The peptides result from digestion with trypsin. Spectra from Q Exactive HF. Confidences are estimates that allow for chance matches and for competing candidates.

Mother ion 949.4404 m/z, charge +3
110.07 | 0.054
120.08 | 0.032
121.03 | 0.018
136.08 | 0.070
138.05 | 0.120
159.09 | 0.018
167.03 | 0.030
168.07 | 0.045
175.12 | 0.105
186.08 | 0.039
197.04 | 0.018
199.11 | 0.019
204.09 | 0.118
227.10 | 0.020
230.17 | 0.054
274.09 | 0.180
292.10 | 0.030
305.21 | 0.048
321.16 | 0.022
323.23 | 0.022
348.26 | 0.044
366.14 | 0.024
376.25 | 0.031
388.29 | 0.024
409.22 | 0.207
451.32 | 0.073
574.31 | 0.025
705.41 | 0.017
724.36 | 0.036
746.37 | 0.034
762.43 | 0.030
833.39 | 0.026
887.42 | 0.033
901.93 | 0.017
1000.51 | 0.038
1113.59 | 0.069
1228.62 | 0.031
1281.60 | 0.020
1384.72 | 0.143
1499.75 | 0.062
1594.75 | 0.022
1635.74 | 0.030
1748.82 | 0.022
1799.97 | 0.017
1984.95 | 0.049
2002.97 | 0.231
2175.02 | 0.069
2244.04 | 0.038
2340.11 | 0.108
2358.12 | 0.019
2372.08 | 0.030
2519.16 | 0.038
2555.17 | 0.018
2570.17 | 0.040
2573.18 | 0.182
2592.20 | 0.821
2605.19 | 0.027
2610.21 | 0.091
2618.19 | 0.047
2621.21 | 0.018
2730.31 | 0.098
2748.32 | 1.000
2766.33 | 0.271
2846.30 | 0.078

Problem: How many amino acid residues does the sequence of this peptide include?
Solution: A total of 22 residues.

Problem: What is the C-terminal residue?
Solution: The residue is arginine (R).

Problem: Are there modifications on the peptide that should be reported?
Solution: Yes. Reportable: a TMTpro tag on the N-terminus and phosphorylation on S3.

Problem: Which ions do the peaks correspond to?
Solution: 2002.97 y17+; 409.22 y3+; 1384.72 y11+; 2340.11 b19-H3PO4+; 175.12 y1+; 2846.30 precursor+; 136.08 imm(Y); 1113.59 y9+; 2175.02 y19+; 1499.75 y12+; 1984.95 y17-H2O+; 305.21 tag ion; 348.26 a1+; 1000.51 y8+; 2244.04 y20-H3PO4+; 724.36 y6+; 746.37 b5-H3PO4+; 887.42 y7+; 376.25 b1+; 1228.62 y10+; 1635.74 b13-H3PO4+; 833.39 b6-H3PO4+; 574.31 b3-H3PO4+; 321.16 y2-NH3+; 1748.82 b14-H3PO4+; 901.93 y15++

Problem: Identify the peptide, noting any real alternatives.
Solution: {"[+304.2071]-AES[+79.9663]GDSLSSEDRDLLYSIDAYR": 0.95}

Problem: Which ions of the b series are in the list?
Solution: b1.